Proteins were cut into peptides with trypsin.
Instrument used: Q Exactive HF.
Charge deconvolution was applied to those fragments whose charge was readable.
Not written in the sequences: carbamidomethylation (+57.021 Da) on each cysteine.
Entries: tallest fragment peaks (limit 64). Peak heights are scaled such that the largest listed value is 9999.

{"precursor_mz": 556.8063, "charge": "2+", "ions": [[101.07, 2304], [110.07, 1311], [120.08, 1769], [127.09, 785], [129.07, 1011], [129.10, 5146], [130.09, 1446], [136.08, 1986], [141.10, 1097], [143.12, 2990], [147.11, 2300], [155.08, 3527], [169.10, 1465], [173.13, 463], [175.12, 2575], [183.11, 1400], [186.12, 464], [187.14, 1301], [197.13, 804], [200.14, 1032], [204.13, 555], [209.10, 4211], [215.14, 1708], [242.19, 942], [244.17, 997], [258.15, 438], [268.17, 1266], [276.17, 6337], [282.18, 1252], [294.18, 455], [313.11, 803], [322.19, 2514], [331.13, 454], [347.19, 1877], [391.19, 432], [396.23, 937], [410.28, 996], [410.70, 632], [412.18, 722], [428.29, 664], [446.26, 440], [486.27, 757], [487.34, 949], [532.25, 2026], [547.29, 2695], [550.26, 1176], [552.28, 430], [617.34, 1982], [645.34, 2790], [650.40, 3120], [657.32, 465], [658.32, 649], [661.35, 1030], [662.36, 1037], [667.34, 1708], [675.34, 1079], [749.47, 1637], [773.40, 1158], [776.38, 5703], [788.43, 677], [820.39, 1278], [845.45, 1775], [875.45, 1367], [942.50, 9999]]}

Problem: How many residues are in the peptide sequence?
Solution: 11 residues.

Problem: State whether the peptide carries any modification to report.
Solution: No, nothing to report.

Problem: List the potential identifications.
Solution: GIPGLQGVDTR 0.99

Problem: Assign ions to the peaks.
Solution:
175.12 y1 +R
276.17 y2 +T
391.19 y3 +D
547.29 y5 +GV
675.34 y6 +Q
788.43 y7 +L
845.45 y8 +G
942.50 y9 +P
268.17 b3 +GIP
658.32 y6-NH3
143.12 a2
396.23 internal PGLQ
101.07 Imm-Q

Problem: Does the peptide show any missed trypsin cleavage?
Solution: The peptide contains none.